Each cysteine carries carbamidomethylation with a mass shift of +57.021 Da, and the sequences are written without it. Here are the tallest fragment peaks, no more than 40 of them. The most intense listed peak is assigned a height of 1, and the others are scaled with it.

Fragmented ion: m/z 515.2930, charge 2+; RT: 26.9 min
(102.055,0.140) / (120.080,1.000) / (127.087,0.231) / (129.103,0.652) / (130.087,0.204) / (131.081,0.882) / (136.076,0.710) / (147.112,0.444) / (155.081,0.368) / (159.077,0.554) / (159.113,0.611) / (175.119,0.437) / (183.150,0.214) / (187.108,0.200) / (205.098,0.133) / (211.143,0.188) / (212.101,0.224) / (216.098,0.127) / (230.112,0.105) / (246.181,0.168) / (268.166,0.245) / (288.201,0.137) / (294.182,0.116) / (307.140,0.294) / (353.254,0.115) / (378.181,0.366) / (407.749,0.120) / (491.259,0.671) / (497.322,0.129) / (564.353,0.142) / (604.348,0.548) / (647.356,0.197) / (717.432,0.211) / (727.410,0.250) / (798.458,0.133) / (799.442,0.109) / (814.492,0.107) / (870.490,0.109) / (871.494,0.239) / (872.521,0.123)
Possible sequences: {"SAGPLIIACK": "99%"}
Calculated mass: 1028.5689 Da; Mass error: +2.5 ppm; Bonds covered: 8 of 9; Measured neutral mass: 1028.571 Da; Order not fixed by the main ion series: S1-A2
Labelled peaks:
(102.055,0.140) <none> / (120.080,1.000) <none> / (127.087,0.231) <none> / (129.103,0.652) <y1-H2O> / (130.087,0.204) <y1-NH3> / (131.081,0.882) <a2> / (136.076,0.710) <none> / (147.112,0.444) <y1> / (155.081,0.368) <none> / (159.077,0.554) <b2> / (159.113,0.611) <none> / (175.119,0.437) <none> / (183.150,0.214) <none> / (187.108,0.200) <none> / (205.098,0.133) <none> / (211.143,0.188) <none> / (212.101,0.224) <none> / (216.098,0.127) <b3> / (230.112,0.105) <none> / (246.181,0.168) <none> / (268.166,0.245) <int GPL> / (288.201,0.137) <none> / (294.182,0.116) <none> / (307.140,0.294) <y2> / (353.254,0.115) <none> / (378.181,0.366) <y3> / (407.749,0.120) <y7 2+> / (491.259,0.671) <y4> / (497.322,0.129) <none> / (564.353,0.142) <none> / (604.348,0.548) <y5> / (647.356,0.197) <none> / (717.432,0.211) <y6> / (727.410,0.250) <none> / (798.458,0.133) <none> / (799.442,0.109) <none> / (814.492,0.107) <y7> / (870.490,0.109) <none> / (871.494,0.239) <y8> / (872.521,0.123) <none>

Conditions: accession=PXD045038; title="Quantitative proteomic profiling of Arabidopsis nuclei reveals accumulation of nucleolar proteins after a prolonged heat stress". The biological source of the sample is Arabidopsis thaliana. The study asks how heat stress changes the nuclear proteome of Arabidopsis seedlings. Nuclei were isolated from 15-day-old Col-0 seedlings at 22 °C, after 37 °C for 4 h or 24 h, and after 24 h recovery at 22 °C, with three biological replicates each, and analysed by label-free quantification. Percoll-gradient nuclei isolation from seedlings; nuclear proteins stacked in SDS-PAGE gel, in-gel trypsin digestion; nanoAcquity nanoLC coupled to Q Exactive Plus, data-dependent acquisition, label-free XIC quantification (Proline). Conditions of this sample: strain: Col-0; material: seedling nuclei; time: 15-day-old seedlings; medium: MS medium with 1% sucrose; extract: nuclear protein extract. Proteins were subjected to digestion with trypsin. The spectra were recorded on Q Exactive Plus.